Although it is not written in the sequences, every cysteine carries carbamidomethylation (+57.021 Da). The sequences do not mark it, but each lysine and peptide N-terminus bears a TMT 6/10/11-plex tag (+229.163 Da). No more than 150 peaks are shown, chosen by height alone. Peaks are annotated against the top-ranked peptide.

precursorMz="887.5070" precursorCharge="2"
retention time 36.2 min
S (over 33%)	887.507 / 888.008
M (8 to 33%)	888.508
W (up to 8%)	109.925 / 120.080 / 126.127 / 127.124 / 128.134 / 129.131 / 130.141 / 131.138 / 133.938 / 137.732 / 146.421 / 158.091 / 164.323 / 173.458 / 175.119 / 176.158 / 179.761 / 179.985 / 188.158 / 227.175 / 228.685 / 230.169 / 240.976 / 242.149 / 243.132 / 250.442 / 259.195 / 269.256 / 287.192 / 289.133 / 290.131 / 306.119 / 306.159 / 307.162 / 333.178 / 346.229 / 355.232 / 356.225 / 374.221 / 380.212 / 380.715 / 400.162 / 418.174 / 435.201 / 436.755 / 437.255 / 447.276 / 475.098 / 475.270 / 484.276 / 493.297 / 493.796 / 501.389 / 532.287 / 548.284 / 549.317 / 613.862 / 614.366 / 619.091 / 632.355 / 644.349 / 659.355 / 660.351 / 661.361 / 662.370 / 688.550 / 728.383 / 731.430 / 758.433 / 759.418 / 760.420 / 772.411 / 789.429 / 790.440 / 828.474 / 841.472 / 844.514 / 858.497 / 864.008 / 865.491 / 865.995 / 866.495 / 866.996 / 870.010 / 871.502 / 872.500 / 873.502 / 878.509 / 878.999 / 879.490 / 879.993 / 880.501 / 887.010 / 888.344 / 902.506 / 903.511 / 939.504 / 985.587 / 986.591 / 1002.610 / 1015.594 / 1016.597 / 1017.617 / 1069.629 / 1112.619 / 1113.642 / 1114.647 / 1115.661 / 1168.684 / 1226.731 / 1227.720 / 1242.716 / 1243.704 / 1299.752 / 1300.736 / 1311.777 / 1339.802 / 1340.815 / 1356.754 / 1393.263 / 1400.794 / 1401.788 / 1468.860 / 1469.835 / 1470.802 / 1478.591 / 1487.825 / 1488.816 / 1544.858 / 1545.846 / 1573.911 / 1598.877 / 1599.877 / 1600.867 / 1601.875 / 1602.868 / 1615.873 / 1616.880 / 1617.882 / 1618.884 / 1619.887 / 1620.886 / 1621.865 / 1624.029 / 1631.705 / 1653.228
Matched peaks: 126.127 [tag reporter] | 127.124 [tag reporter] | 128.134 [tag reporter] | 129.131 [tag reporter] | 130.141 [tag reporter] | 131.138 [tag reporter] | 158.091 [y1-NH3] | 175.119 [y1] | 227.175 [int. LL] | 230.169 [whole tag] | 242.149 [int. LQ] | 243.132 [int. LE] | 259.195 [a1] | 287.192 [b1] | 289.133 [y2-NH3] | 306.159 [y2] | 307.162 [y2 M+1] | 346.229 [a2] | 355.232 [int. LLQ] | 374.221 [b2] | 418.174 [y3-NH3] | 435.201 [y3] | 447.276 [a3] | 475.270 [b3] | 484.276 [int. QLLE] | 532.287 [b4] | 548.284 [y4] | 549.317 [y9-NH3^2] | 632.355 [a5] | 644.349 [y5-NH3] | 660.351 [b5] | 759.418 [b6] | 760.420 [b6 M+1] | 772.411 [y6-NH3] | 789.429 [y6] | 790.440 [y6 M+1] | 872.500 [b7] | 873.502 [b7 M+1] | 878.509 [parent-H2O^2] | 878.999 [parent-NH3^2] | 887.507 [parent^2] | 888.008 [parent^2 M+1] | 888.508 [parent^2 M+2] | 902.506 [y7] | 903.511 [y7 M+1] | 985.587 [b8] | 986.591 [b8 M+1] | 1015.594 [y8] | 1016.597 [y8 M+1] | 1113.642 [b9] | 1114.647 [b9 M+1] | 1226.731 [b10] | 1242.716 [y10] | 1299.752 [y11] | 1339.802 [b11] | 1340.815 [b11 M+1] | 1400.794 [y12] | 1401.788 [y12 M+1] | 1468.860 [b12] | 1469.835 [y13-H2O] | 1470.802 [y13-NH3] | 1487.825 [y13] | 1488.816 [y13 M+1] | 1599.877 [b13] | 1600.867 [b13 M+1] | 1601.875 [b13 M+2] | 1602.868 [b13 M+3]
Likeliest peptide: GSTGQVLLQLLEMR - 99%
PTMs: only the fixed ones
Theoretical neutral mass: 1773.0021 Da
Matched intensity: 80%
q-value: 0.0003
Taxon: Arabidopsis thaliana
Observed mass: 1772.999 Da
Order not fixed by the main ion series: none

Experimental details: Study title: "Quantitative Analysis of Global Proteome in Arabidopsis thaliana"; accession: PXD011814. Sample species: Arabidopsis thaliana. Sample conditions: material: seedling. Enzymatic digestion was performed using trypsin. The peptide ions were fragmented by HCD; the mass spectrometer was Q Exactive.